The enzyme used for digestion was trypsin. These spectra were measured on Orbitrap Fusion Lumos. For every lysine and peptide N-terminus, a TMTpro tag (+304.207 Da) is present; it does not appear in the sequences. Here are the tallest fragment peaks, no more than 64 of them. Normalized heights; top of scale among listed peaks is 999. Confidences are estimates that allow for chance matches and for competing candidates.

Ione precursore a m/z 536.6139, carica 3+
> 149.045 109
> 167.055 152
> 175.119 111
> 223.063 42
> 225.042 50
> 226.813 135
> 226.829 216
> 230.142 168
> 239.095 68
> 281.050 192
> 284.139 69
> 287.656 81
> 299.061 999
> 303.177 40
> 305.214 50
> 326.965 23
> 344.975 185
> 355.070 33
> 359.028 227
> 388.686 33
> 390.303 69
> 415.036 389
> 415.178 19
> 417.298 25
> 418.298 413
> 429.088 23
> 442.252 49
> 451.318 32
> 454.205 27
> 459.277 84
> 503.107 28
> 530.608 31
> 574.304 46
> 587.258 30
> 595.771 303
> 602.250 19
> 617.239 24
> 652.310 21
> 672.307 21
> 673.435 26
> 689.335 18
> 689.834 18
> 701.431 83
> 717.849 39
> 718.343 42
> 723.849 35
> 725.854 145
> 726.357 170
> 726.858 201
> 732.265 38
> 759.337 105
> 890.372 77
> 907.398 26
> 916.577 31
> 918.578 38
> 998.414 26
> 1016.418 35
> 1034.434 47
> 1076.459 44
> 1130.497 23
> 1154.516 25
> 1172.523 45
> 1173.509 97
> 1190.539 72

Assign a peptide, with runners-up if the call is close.
1) LPWMSDDQRR (prob. 0.99)

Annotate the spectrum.
175.119 = y1+ +R, 459.277 = y3+ +QR, 230.142 = y3++, 574.304 = y4+ +D, 287.656 = y4++, 689.335 = y5+ +D, 388.686 = y6++ +S, 907.398 = y7+ +M, 454.205 = y7++, 1190.539 = y9+ +PW, 595.771 = y9++, 418.298 = b1+ +L, 701.431 = b3+ +PW, 442.252 = y3-NH3+, 672.307 = y5-NH3+, 759.337 = y6-NH3+, 890.372 = y7-NH3+, 1076.459 = y8-NH3+, 1172.523 = y9-H2O+, 1173.509 = y9-NH3+, 587.258 = y9-NH3++, 390.303 = a1+, 673.435 = a3+, 530.608 = parent-H2O+++, 415.178 = internal PWM, 617.239 = internal PWMSD, 732.265 = internal PWMSDD, 305.214 = whole tag

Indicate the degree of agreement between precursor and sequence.
The error is -0.7 ppm relative to the theoretical m/z of 536.6143.

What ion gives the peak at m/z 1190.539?
For m/z 1190.539, the assignment is y9+: the last 9 residues (PWMSDDQRR), charge 1+.